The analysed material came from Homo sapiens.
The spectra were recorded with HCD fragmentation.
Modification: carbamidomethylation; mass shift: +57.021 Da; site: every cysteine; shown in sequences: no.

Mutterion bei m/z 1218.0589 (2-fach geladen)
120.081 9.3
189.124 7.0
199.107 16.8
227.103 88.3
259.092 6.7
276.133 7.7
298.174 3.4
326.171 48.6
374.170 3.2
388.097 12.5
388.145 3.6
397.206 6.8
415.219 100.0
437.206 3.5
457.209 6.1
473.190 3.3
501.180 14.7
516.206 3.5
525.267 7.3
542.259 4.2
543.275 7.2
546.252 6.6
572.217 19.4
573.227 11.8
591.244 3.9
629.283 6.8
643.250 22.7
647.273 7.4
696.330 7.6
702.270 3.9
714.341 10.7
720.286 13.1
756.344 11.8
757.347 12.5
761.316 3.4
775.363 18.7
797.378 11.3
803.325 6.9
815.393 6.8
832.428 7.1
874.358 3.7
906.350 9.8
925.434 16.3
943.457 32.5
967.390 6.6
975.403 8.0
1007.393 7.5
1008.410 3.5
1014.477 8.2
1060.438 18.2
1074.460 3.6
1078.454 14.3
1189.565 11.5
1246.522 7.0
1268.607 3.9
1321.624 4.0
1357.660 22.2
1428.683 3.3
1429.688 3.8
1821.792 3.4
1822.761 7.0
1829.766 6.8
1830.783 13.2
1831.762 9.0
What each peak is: 189.124 -> y2; 415.219 -> y4; 543.275 -> y5; 1189.565 -> y11; 1357.660 -> y13; 1428.683 -> y14; 259.092 -> b2; 591.244 -> b5; 720.286 -> b6; 906.350 -> b7; 1007.393 -> b8; 1078.454 -> b9; 1246.522 -> b11; 397.206 -> y4-H2O; 525.267 -> y5-H2O; 388.145 -> b3-H2O; 516.206 -> b4-H2O; 573.227 -> b5-H2O; 702.270 -> b6-H2O; 1060.438 -> b9-H2O; 326.171 -> int(PEV); 374.170 -> int(PEF); 542.259 -> int(PAPEF); 546.252 -> int(PEFTA); 120.081 -> immonium F; 1429.688 -> y14 iso1
Peptide matches: {"EEFQGEWTAPAPEFTATQPEVA": 0.90}
Modified residues: none
Molecular formula: C110H155N25O38
Calculated monoisotopic mass: 2434.0965 Da
Mass error: +2.8 ppm
Share of listed intensity explained: 44%
From protein: Small ribosomal subunit protein uS2 (RPSA, P08865)
Observed mass: 2434.103 Da
Order taken from the database: F3-G5, P10-A11, P12-T17, P19-E20, V21-A22